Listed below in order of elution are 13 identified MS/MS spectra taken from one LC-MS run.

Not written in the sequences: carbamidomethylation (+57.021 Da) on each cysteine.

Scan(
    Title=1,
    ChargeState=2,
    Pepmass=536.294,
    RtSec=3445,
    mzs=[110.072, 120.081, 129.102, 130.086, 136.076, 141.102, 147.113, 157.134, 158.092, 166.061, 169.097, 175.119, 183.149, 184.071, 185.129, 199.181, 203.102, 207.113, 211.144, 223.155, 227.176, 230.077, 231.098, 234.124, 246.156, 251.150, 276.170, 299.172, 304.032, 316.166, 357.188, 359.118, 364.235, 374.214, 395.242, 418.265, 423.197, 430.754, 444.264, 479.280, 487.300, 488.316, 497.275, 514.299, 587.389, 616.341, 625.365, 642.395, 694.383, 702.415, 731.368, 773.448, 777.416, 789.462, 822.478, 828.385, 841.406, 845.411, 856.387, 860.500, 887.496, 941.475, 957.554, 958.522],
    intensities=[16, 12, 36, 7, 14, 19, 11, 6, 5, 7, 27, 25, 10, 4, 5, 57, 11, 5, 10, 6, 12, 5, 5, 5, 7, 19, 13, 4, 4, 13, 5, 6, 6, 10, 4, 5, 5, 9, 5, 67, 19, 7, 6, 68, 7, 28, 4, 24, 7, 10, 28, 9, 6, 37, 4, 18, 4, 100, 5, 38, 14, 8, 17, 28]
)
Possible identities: {"LLNDELQAR": "high"}
Molecular formula: C45H78N14O16
Taxon: Helicobacter cinaedi
Neutral mass: 1070.573 Da
Order taken from the database: none
Peak labels:
y1-NH3: 158.092
y1: 175.119
a2: 199.181
b2: 227.176
y2: 246.156
y3-NH3: 357.188
NDE internal: 359.118
y3: 374.214
y4: 487.300
y5: 616.341
y6: 731.368
y7-NH3: 828.385
y7: 845.411
y8-NH3: 941.475
Probably co-isolated: IANADVVITR (2+), giving b2 185.129, b3 299.172, y4 488.316, y5 587.389, y6 702.415, y7 773.448, y8 887.496

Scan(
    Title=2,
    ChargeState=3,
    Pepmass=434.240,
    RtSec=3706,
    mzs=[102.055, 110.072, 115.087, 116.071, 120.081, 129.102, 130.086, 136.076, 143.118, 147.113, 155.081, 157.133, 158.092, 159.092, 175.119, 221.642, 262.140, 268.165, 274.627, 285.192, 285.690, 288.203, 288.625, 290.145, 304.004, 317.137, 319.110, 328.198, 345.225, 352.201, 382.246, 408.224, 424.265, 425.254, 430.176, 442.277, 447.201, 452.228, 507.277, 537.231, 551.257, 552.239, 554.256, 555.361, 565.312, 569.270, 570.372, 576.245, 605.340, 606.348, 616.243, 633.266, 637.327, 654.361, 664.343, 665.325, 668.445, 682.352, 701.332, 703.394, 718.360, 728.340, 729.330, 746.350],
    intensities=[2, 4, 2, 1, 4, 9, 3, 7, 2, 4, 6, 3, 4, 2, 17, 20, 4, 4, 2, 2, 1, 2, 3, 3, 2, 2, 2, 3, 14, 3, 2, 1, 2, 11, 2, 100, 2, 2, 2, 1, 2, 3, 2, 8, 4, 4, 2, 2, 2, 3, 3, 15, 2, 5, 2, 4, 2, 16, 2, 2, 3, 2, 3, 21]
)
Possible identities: {"KM(ox)GNEGLIPGLR": "high"}
Molecular formula: C55H97N17O17S
Taxon: Helicobacter cinaedi
Neutral mass: 1299.698 Da
Order taken from the database: K1-N4
Peak labels:
immonium E: 102.055
PG internal: 155.081
y1-NH3: 158.092
y1: 175.119
y4++: 221.642
IPG internal: 268.165
y2: 288.203
b5++: 288.625
b6++: 317.137
M(ox)GN internal: 319.110
y3-NH3: 328.198
y3: 345.225
y4-H2O: 424.265
y4-NH3: 425.254
b4-NH3: 430.176
y4: 442.277
b4: 447.201
y5: 555.361
b6-CH4SO: 569.270
b5: 576.245
b6-NH3: 616.243
b6: 633.266
y6: 668.445
b7-CH4SO: 682.352
a7: 718.360
b7-H2O: 728.340
b7-NH3: 729.330
b7: 746.350

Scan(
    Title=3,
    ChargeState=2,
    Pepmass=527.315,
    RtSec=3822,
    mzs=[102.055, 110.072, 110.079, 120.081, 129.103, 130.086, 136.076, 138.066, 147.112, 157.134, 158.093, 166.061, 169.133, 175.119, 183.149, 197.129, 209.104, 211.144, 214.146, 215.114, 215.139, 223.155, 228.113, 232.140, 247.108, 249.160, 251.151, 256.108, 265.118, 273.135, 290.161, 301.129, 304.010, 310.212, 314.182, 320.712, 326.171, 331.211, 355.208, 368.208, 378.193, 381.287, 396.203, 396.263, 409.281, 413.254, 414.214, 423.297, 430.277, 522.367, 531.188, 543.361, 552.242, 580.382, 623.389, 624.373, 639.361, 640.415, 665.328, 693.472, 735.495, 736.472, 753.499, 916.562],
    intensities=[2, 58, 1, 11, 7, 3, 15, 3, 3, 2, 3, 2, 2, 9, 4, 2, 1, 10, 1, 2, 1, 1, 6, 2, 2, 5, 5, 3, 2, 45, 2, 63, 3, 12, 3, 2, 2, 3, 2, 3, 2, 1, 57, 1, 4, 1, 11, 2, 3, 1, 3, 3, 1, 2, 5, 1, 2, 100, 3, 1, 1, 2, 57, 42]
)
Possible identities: {"HYIPLVVGR": "high"}
Molecular formula: C50H80N14O11
Taxon: Helicobacter cinaedi
Neutral mass: 1052.615 Da
Order taken from the database: none
Peak labels:
immonium H: 110.072
immonium Y: 136.076
y1-NH3: 158.093
y1: 175.119
IP-CO internal: 183.149
IP internal: 211.144
y2-NH3: 215.114
y2: 232.140
a2: 273.135
b2: 301.129
PLV internal: 310.212
y3-NH3: 314.182
y6++: 320.712
y3: 331.211
b3-H2O: 396.203
PLVV internal: 409.281
y4-NH3: 413.254
b3: 414.214
IPLV internal: 423.297
y4: 430.277
y5: 543.361
y6-NH3: 623.389
y6: 640.415
y7-NH3: 736.472
y7: 753.499
y8: 916.562

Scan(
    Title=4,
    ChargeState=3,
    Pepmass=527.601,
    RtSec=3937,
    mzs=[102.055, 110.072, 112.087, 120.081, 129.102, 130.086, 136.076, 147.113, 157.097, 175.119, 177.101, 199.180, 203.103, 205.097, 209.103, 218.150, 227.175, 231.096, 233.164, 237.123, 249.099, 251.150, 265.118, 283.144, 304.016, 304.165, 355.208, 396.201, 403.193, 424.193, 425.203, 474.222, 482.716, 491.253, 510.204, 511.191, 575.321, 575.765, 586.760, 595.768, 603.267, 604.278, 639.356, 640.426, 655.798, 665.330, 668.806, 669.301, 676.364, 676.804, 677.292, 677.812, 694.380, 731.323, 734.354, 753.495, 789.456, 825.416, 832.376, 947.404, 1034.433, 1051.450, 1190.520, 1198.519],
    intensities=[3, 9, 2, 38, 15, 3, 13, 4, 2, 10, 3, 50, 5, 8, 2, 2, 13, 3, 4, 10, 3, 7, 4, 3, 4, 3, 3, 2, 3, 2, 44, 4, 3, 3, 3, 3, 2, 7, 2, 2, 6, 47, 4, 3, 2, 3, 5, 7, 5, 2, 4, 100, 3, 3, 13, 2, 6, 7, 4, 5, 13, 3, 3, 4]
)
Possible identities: {"LLFGVSDTQECRR": "high"}
Molecular formula: C66H109N21O22S
Taxon: Helicobacter cinaedi
Neutral mass: 1579.781 Da
Order taken from the database: T8-E10, C11-R12
Peak labels:
immonium E: 102.055
immonium R-NH3: 112.087
immonium F: 120.081
GV-CO internal: 129.102
GV internal: 157.097
y1: 175.119
FG-CO internal: 177.101
a2: 199.180
FG internal: 205.097
b2: 227.175
FGV internal: 304.165
y6++: 425.203
y3-NH3: 474.222
y7++: 482.716
y3: 491.253
y9++: 575.765
y10-NH3++: 595.768
y4-NH3: 603.267
y10++: 604.278
y11-H2O++: 668.806
y11-NH3++: 669.301
y11++: 677.812
y5-NH3: 731.323
y12++: 734.354
y6-NH3: 832.376
y7-NH3: 947.404
y8-NH3: 1034.433
y8: 1051.450
y10-NH3: 1190.520

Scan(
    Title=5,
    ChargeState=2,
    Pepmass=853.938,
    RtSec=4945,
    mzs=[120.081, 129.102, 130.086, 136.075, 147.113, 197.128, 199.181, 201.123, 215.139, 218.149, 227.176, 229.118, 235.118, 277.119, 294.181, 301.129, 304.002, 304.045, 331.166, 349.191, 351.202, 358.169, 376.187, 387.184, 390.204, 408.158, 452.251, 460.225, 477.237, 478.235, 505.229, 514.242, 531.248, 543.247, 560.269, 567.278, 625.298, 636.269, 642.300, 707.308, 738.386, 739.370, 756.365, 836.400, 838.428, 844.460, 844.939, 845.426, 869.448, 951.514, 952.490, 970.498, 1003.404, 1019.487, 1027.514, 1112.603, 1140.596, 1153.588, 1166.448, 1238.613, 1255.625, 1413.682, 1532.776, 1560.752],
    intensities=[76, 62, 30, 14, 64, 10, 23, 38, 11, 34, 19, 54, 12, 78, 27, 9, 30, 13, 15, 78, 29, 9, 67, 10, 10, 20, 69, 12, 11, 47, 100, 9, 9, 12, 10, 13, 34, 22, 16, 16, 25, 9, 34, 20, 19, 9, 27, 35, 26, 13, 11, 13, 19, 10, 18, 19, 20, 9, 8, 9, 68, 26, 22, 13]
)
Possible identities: {"NRENLELTGLDTGFK": "high"}
Molecular formula: C73H119N21O26
Taxon: Helicobacter cinaedi
Neutral mass: 1705.861 Da
Order taken from the database: N1-N4, L5-E6
Peak labels:
immonium F: 120.081
y1-H2O: 129.102
y1-NH3: 130.086
y1: 147.113
y2: 294.181
y3: 351.202
TGLD internal: 387.184
y4: 452.251
b8-NH3++: 477.237
b4: 514.242
y5: 567.278
b6: 756.365
y8: 838.428
precursor-H2O++: 844.939
precursor-NH3++: 845.426
b7: 869.448
y9: 951.514
b8-H2O: 952.490
b8: 970.498
b9: 1027.514
a10: 1112.603
b10: 1140.596
b11-NH3: 1238.613
b11: 1255.625
b13: 1413.682
a14: 1532.776
b14: 1560.752

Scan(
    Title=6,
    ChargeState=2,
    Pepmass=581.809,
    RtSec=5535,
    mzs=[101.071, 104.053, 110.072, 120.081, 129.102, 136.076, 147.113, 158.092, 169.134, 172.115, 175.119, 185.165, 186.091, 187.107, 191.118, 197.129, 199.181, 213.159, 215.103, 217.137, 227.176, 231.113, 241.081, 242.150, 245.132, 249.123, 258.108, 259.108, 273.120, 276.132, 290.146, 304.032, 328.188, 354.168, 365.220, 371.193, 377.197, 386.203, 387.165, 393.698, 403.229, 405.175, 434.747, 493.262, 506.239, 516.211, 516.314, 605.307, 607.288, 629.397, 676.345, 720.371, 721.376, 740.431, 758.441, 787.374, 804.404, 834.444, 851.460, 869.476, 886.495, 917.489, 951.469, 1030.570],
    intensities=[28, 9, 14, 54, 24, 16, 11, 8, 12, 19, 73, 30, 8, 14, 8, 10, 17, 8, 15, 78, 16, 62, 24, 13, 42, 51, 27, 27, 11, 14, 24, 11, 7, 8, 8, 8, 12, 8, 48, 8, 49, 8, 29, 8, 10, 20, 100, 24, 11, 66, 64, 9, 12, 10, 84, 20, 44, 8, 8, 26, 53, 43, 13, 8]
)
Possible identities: {"EFQEILLDR": "high"}
Molecular formula: C52H83N13O17
Neutral mass: 1161.603 Da
Order taken from the database: E1-F2
Peak labels:
immonium Q: 101.071
immonium F: 120.081
y1-NH3: 158.092
y1: 175.119
IL-CO internal: 199.181
IL internal: 227.176
a2: 249.123
QE internal: 258.108
b2-H2O: 259.108
y2-NH3: 273.120
FQ internal: 276.132
y2: 290.146
QEI internal: 371.193
y3-NH3: 386.203
b3-H2O: 387.165
y3: 403.229
b3: 405.175
y7-H2O++: 434.747
b4-H2O: 516.211
y4: 516.314
y5: 629.397
y6-H2O: 740.431
y6: 758.441
y7-NH3: 869.476
y7: 886.495

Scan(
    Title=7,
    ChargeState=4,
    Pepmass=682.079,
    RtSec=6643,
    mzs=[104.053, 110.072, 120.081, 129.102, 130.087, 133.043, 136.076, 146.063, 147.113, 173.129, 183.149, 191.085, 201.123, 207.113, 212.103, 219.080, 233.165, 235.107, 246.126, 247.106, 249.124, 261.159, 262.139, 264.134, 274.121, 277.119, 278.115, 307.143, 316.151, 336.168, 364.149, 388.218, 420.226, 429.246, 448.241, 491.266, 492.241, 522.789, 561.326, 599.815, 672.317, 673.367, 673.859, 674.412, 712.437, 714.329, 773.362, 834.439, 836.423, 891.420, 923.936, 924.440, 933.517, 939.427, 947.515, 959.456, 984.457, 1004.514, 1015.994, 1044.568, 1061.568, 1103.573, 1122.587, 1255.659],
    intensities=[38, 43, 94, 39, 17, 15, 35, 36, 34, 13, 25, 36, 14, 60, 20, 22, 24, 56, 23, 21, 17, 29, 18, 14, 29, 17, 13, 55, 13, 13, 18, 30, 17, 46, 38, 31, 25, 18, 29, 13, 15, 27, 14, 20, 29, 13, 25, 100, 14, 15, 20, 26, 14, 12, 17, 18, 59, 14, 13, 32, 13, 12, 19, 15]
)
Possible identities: {"MSFESILAHMNEHHQSELIALCK": "high"}
Molecular formula: C117H185N33O36S3
Neutral mass: 2724.287 Da
Order taken from the database: M1-S2, F3-I6, H9-H13, S16-I19
Peak labels:
immonium M: 104.053
immonium H: 110.072
immonium F: 120.081
y1-H2O: 129.102
y1-NH3: 130.087
immonium C(cam): 133.043
y1: 147.113
a2: 191.085
b2: 219.080
y2: 307.143
SFE internal: 364.149
y3: 420.226
y4: 491.266
y10++: 599.815
y15++: 923.936
y15++ 13C: 924.440
y8: 933.517
y16++: 959.456
y17++: 1015.994
y9: 1061.568

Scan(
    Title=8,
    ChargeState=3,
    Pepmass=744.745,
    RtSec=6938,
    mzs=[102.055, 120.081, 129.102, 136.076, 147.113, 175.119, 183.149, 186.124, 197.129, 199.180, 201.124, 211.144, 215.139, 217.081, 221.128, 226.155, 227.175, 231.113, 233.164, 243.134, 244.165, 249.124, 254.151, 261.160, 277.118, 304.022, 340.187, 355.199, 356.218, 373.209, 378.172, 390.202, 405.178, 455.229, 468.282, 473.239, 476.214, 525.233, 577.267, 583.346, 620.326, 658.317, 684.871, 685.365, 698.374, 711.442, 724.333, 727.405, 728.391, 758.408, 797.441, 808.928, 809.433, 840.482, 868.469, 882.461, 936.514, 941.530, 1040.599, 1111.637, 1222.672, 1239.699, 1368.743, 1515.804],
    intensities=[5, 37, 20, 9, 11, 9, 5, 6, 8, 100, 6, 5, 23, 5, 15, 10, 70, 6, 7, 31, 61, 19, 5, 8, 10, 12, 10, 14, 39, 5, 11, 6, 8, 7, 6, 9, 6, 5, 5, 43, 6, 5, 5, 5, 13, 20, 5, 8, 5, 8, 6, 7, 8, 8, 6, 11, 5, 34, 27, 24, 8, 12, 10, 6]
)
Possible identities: {"ILEIFTFEQAVTEKPIEPK": "high"}
Molecular formula: C105H166N22O31
Neutral mass: 2231.213 Da
Order taken from the database: P15-I16
Peak labels:
immonium E: 102.055
immonium F: 120.081
y1-H2O: 129.102
y1: 147.113
PI-CO internal: 183.149
a2: 199.180
VT internal: 201.124
PI internal: 211.144
LE-CO internal: 215.139
FT-CO internal: 221.128
y2-H2O: 226.155
b2: 227.175
FT-H2O internal: 231.113
IF-CO internal: 233.164
LE internal: 243.134
y2: 244.165
FT internal: 249.124
IF internal: 261.160
FE internal: 277.118
PIE internal: 340.187
y3-H2O: 355.199
b3: 356.218
y3: 373.209
EIF internal: 390.202
FEQ internal: 405.178
y4-H2O: 468.282
FEQA internal: 476.214
FTFE internal: 525.233
y5: 583.346
y12++: 684.871
y6: 711.442
y13++: 758.408
y14++: 808.928
y14++ 13C: 809.433
y7: 840.482
y15++: 882.461
y8: 941.530
y9: 1040.599
y10: 1111.637
y11-NH3: 1222.672
y11: 1239.699
y12: 1368.743
y13: 1515.804

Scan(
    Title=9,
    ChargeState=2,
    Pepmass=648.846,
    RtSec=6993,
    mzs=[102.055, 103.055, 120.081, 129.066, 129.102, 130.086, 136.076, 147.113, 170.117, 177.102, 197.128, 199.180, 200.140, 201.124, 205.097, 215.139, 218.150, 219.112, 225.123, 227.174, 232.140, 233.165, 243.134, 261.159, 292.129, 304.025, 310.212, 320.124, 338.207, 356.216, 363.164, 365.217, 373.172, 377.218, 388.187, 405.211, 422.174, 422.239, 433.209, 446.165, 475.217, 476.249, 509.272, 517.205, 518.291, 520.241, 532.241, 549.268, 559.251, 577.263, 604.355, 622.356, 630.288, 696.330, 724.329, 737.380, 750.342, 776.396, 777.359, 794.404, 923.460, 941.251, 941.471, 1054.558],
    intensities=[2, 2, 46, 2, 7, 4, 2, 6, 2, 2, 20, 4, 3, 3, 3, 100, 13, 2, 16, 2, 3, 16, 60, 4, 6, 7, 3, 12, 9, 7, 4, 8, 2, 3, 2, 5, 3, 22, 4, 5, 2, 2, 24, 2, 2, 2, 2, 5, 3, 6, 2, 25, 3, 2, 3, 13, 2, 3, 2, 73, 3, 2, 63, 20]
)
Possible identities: {"ELLFGDLSGFAK": "high"}
Molecular formula: C61H93N13O18
Taxon: Helicobacter cinaedi
Neutral mass: 1295.677 Da
Order taken from the database: E1-L2
Peak labels:
a1: 102.055
immonium F: 120.081
y1-H2O: 129.102
y1-NH3: 130.086
y1: 147.113
FG-CO internal: 177.102
LL-CO internal: 199.180
y2-H2O: 200.140
y2-NH3: 201.124
FG internal: 205.097
a2: 215.139
y2: 218.150
FA internal: 219.112
b2-H2O: 225.123
LL internal: 227.174
LF-CO internal: 233.165
b2: 243.134
LF internal: 261.159
SGF internal: 292.129
FGD internal: 320.124
b3-H2O: 338.207
b3: 356.216
SGFA internal: 363.164
y3: 365.217
GDLS internal: 373.172
y4-NH3: 405.211
y4: 422.239
LFGD internal: 433.209
y5: 509.272
y6: 622.356
y7: 737.380
y8-H2O: 776.396
y8: 794.404
y9-H2O: 923.460
y9: 941.471
y10: 1054.558

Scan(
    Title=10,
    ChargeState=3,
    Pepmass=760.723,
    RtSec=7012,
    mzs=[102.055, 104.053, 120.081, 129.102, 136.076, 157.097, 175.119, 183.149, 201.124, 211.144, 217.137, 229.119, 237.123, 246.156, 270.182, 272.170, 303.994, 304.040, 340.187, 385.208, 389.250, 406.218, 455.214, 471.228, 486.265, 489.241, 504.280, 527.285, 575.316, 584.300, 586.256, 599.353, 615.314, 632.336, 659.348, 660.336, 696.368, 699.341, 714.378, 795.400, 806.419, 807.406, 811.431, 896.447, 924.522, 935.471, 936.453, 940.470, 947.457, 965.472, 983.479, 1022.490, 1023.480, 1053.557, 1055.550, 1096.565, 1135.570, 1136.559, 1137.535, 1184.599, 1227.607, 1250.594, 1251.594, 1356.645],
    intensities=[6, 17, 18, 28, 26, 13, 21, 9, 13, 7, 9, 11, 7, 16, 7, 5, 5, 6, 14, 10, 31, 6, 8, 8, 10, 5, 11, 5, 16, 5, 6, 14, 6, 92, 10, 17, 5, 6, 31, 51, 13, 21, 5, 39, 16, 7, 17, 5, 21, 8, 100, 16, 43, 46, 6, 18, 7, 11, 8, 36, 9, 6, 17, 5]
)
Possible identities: {"SKGNVIDPLEMISTYGADTLR": "high"}
Molecular formula: C98H162N26O34S
Taxon: Helicobacter cinaedi
Neutral mass: 2279.147 Da
Order taken from the database: S1-V5, T19-L20
Peak labels:
immonium E: 102.055
immonium M: 104.053
immonium Y: 136.076
y1: 175.119
PL-CO internal: 183.149
IS internal: 201.124
PL internal: 211.144
ID internal: 229.119
PLE internal: 340.187
y3: 389.250
b8++: 406.218
DPLE internal: 455.214
PLEM internal: 471.228
b5: 486.265
y4: 504.280
b10++: 527.285
y5: 575.316
b6: 599.353
y6-NH3: 615.314
y6: 632.336
b7-H2O: 696.368
b7: 714.378
y7: 795.400
b8: 811.431
y8: 896.447
b9: 924.522
y9-H2O: 965.472
y9: 983.479
b10: 1053.557
y10: 1096.565
b11: 1184.599
y11: 1227.607
y12: 1356.645

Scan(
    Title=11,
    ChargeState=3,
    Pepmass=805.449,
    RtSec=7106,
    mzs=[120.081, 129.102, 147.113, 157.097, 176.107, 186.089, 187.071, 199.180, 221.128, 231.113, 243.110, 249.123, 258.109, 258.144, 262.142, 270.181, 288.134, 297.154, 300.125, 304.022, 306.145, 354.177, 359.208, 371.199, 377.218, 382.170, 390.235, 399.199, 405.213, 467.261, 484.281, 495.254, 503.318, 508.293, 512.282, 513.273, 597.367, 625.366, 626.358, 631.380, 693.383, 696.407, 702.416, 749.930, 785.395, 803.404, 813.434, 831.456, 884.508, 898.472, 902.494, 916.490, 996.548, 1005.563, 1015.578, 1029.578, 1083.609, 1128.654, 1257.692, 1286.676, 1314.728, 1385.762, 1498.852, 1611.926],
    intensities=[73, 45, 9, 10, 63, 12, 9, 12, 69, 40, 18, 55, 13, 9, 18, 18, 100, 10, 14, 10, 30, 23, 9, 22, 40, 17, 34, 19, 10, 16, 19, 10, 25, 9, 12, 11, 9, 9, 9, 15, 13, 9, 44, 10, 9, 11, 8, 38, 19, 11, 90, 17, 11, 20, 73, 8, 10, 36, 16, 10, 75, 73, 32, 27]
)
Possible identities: {"FTGVGGQGVLLAGEILAEAQIKDK": "high"}
Molecular formula: C108H180N28O34
Taxon: Helicobacter cinaedi
Neutral mass: 2413.325 Da
Order taken from the database: F1-T2, G5-Q7, G8-V9
Peak labels:
immonium F: 120.081
y1-H2O: 129.102
y1: 147.113
GV internal: 157.097
GQ internal: 186.089
GE internal: 187.071
a2: 221.128
b2-H2O: 231.113
GGQ internal: 243.110
b2: 249.123
AGE internal: 258.109
TGV internal: 258.144
y2: 262.142
GVL internal: 270.181
b3-H2O: 288.134
b3: 306.145
a4: 377.218
y3: 390.235
b4: 405.213
y4: 503.318
y9++: 508.293
y5: 631.380
y13++: 693.383
y6: 702.416
y14++: 749.930
b9-H2O: 785.395
b9: 803.404
y7: 831.456
y17++: 884.508
b10-H2O: 898.472
y8: 902.494
b10: 916.490
y20++: 1005.563
y9: 1015.578
b11: 1029.578
y22++: 1083.609
y10: 1128.654
y11: 1257.692
b14: 1286.676
y12: 1314.728
y13: 1385.762
y14: 1498.852
y15: 1611.926

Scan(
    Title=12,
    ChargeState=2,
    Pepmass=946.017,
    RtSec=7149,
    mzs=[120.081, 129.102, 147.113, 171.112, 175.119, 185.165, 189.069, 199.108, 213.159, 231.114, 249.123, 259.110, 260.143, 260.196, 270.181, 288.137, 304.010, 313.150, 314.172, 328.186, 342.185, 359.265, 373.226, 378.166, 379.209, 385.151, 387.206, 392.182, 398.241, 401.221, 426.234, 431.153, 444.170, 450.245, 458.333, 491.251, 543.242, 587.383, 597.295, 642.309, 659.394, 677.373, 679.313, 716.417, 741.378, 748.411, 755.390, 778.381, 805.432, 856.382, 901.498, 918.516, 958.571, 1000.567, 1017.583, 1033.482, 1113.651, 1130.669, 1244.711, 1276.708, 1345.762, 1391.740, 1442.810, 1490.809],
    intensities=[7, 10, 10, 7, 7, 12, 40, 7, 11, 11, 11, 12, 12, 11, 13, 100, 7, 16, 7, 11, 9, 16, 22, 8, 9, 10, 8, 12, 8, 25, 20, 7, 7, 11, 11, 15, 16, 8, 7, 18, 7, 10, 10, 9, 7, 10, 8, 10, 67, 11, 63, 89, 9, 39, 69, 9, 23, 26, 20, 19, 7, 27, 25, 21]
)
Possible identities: {"MGVIVDYLVGQEEVVIK": "high"}
Molecular formula: C86H143N19O26S
Taxon: Helicobacter cinaedi
Neutral mass: 1890.019 Da
Order taken from the database: M1-G2, G10-Q11
Peak labels:
y1-H2O: 129.102
y1: 147.113
b2: 189.069
a3: 260.143
y2: 260.196
GVI internal: 270.181
b3: 288.137
IVD internal: 328.186
y3: 359.265
a4: 373.226
VDY internal: 378.166
DYL internal: 392.182
LVGQ internal: 398.241
b4: 401.221
GQEE internal: 444.170
y4: 458.333
IVDY internal: 491.251
y6: 716.417
b7: 778.381
y8: 901.498
y9: 1000.567
y10: 1113.651
y11: 1276.708
y12: 1391.740
y13: 1490.809
Probably co-isolated: EFGDPTNLVLGANIAGFR (2+), giving y1 175.119, y3 379.209, y4 450.245, y6 677.373, y7 748.411, y8 805.432, y9 918.516, y10 1017.583, y11 1130.669, y12 1244.711, y13 1345.762, y14 1442.810

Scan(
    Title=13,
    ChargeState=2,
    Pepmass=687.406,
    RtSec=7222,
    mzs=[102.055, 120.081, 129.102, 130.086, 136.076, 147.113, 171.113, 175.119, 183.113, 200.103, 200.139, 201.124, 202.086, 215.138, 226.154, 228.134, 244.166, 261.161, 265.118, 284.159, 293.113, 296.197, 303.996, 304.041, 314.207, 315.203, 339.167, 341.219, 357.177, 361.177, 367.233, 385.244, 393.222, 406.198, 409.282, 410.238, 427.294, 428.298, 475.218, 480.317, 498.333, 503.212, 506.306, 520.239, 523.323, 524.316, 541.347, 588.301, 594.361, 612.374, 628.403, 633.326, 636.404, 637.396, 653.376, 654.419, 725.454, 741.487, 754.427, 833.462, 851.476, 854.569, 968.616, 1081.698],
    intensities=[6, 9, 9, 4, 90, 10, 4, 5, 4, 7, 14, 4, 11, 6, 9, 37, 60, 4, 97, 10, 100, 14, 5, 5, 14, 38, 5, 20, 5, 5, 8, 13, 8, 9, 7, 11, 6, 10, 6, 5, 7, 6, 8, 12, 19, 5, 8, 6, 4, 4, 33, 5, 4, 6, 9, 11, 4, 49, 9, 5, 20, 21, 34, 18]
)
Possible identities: {"YEINIISLIAPK": "high"}
Molecular formula: C65H108N14O18
Taxon: Helicobacter cinaedi
Neutral mass: 1372.797 Da
Order taken from the database: Y1-E2, S7-I9
Peak labels:
immonium E: 102.055
y1-H2O: 129.102
y1-NH3: 130.086
immonium Y: 136.076
y1: 147.113
IS-H2O internal: 183.113
IN-CO internal: 200.139
IS internal: 201.124
y2-H2O: 226.154
IN internal: 228.134
y2: 244.166
a2: 265.118
b2: 293.113
IIS-H2O internal: 296.197
IIS internal: 314.207
y3: 315.203
EIN-H2O internal: 339.167
INI internal: 341.219
EIN internal: 357.177
SLIA internal: 385.244
b3: 406.198
IISL internal: 427.294
b4-NH3: 503.212
b4: 520.239
y10++: 541.347
y6: 628.403
b5: 633.326
y7: 741.487
y8: 854.569
y9: 968.616
y10: 1081.698
Probably co-isolated: STLFVAQMSDEPTFLAFR (3+), giving y1 175.119, y3 393.222, y4 506.306, y5 653.376, y6 754.427, y7 851.476

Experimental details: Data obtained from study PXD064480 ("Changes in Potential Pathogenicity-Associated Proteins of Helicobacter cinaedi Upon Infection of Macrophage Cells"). Material from Helicobacter cinaedi CCUG 18818 = ATCC BAA-847 was analysed. Enzymatic digestion was performed using trypsin. What were the spectra measured on? Q Exactive HF.